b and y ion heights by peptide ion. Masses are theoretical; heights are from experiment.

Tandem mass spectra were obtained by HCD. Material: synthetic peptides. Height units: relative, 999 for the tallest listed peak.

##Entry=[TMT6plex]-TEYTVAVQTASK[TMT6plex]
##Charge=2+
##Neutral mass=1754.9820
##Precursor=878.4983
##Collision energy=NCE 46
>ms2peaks
331.218 [450] "b1"
376.276 [220] "y1"
460.260 [999] "b2"
463.308 [230] "y2"
534.345 [140] "y3"
623.324 [549] "b3"
635.393 [110] "y4"
724.371 [649] "b4"
763.451 [60] "y5"
823.440 [300] "b5"
862.520 [20] "y6"
894.477 [250] "b6"
933.557 [20] "y7"
993.545 [40] "b7"

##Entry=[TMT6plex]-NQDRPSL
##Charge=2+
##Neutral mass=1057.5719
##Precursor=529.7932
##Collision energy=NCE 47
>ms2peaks
132.102 [70] "y1"
219.134 [170] "y2"
316.187 [360] "y3"
344.213 [579] "b1"
372.204 [290] "b4(2+)"
420.730 [60] "b5(2+)"
464.246 [80] "b6(2+)"
472.288 [729] "y4"
587.299 [999] "b3"
715.373 [60] "y6"

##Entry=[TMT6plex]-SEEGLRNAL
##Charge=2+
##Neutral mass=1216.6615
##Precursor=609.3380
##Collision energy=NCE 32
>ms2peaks
132.102 [140] "y1"
203.139 [140] "y2"
317.202 [180] "b1"
446.245 [420] "b2"
451.251 [999] "b6(2+)"
473.283 [60] "y4"
508.272 [539] "b7(2+)"
543.791 [500] "b8(2+)"
575.287 [689] "b3"
632.309 [549] "b4"
643.389 [609] "y6"
745.393 [480] "b5"
772.431 [280] "y7"
901.474 [160] "y8"

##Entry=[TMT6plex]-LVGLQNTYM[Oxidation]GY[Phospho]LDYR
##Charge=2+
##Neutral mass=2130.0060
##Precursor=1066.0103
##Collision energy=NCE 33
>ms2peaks
175.119 [120] "y1"
338.182 [999] "y2"
343.254 [360] "b1"
442.323 [270] "b2"
453.209 [40] "y3"
499.344 [120] "b3"
566.293 [20] "y4"
612.428 [150] "b4"
740.487 [130] "b5"
809.323 [10] "y5"
854.530 [80] "b6"
866.344 [50] "y6"
955.577 [70] "b7"
1118.641 [60] "b8"
1689.698 [20] "y13"
1793.838 [20] "b13"

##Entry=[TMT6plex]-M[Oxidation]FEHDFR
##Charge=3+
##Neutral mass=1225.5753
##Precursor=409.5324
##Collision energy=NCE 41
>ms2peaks
175.119 [440] "y1"
287.640 [170] "y4(2+)"
322.187 [999] "y2"
377.206 [250] "b1"
437.214 [639] "y3"
524.274 [50] "b2"
574.273 [180] "y4"
653.317 [10] "b3"
703.316 [50] "y5"
850.384 [20] "y6"

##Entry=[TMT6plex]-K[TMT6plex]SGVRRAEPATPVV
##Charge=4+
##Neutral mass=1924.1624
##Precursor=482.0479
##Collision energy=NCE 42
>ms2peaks
118.086 [437] "y1"
217.155 [42] "y2"
294.218 [62] "b1(2+)"
314.207 [62] "y3"
366.244 [42] "b3(2+)"
381.589 [104] "b6(3+)"
405.268 [104] "b7(3+)"
415.779 [21] "b4(2+)"
448.282 [999] "b8(3+)"
480.633 [624] "b9(3+)"
493.829 [83] "b5(2+)"
504.312 [978] "b10(3+)"
537.995 [354] "b11(3+)"
570.346 [125] "b12(3+)"
571.880 [42] "b6(2+)"
671.920 [62] "b8(2+)"
720.446 [146] "b9(2+)"
755.965 [83] "b10(2+)"

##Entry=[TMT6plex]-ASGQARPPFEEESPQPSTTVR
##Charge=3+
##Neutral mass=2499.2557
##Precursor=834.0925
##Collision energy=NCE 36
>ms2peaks
175.119 [714] "y1"
301.207 [285] "b1"
400.732 [714] "b6(2+)"
573.319 [285] "b4"
635.841 [428] "b10(2+)"
644.357 [285] "b5"
660.367 [428] "y6"
700.362 [285] "b11(2+)"
764.883 [571] "b12(2+)"
808.399 [714] "b13(2+)"
850.910 [428] "y15(2+)"
885.479 [571] "y8"
920.955 [999] "b15(2+)"
972.511 [428] "y9"
1100.535 [428] "y20(2+)"
1101.553 [428] "y10"
1163.579 [285] "b20(2+)"
1230.596 [285] "y11"
1700.813 [285] "y15"

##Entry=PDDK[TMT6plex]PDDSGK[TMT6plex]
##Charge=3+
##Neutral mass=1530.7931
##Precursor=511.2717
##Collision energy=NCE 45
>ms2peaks
213.087 [589] "b2"
328.114 [689] "b3"
343.190 [120] "b4(2+)"
376.276 [410] "y1"
433.297 [629] "y2"
520.329 [999] "y3"
602.851 [140] "y7(2+)"
635.356 [649] "y4"
660.364 [30] "y8(2+)"
685.372 [310] "b4"
717.877 [60] "y9(2+)"
750.383 [539] "y5"
847.436 [450] "y6"

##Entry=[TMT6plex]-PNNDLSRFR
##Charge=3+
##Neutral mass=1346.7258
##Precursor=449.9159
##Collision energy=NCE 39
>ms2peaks
175.119 [280] "y1"
239.648 [20] "y3(2+)"
283.164 [60] "y4(2+)"
322.187 [160] "y2"
327.223 [10] "b1"
339.706 [999] "y5(2+)"
397.219 [30] "y6(2+)"
441.266 [250] "b2"
454.241 [30] "y7(2+)"
478.288 [10] "y3"
511.262 [30] "y8(2+)"
513.780 [50] "b7(2+)"
555.309 [140] "b3"
565.320 [40] "y4"
670.336 [370] "b4"
678.405 [30] "y5"
783.420 [10] "b5"

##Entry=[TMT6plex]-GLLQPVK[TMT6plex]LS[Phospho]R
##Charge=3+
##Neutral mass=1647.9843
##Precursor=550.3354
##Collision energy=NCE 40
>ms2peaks
175.119 [360] "y1"
287.192 [170] "b1"
400.276 [849] "b2"
513.360 [999] "b3"
597.902 [310] "b7(2+)"
641.418 [739] "b4"
837.540 [60] "b6"

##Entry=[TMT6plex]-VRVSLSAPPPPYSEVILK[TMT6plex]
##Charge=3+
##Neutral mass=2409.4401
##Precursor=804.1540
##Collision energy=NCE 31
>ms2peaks
329.239 [10] "b1"
376.276 [180] "y1"
436.282 [30] "b6(2+)"
471.800 [240] "b7(2+)"
489.360 [230] "y2"
520.327 [999] "b8(2+)"
568.853 [480] "b9(2+)"
589.355 [20] "y8(2+)"
602.444 [270] "y3"
617.379 [180] "b10(2+)"
637.882 [360] "y9(2+)"
665.906 [40] "b11(2+)"
686.408 [330] "y10(2+)"
701.512 [130] "y4"
734.934 [649] "y11(2+)"
747.438 [90] "b12(2+)"
790.954 [80] "b13(2+)"
830.555 [70] "y5"
855.475 [250] "b14(2+)"
871.556 [50] "b6"
905.009 [190] "b15(2+)"
917.587 [120] "y6"
942.593 [659] "b7"
961.551 [80] "b16(2+)"
1018.093 [30] "b17(2+)"
1039.646 [120] "b8"
1041.612 [10] "y17(2+)"
1080.650 [60] "y7"
1136.699 [40] "b9"
1177.703 [320] "y8"
1274.756 [340] "y9"
1371.808 [120] "y10"
1468.861 [10] "y11"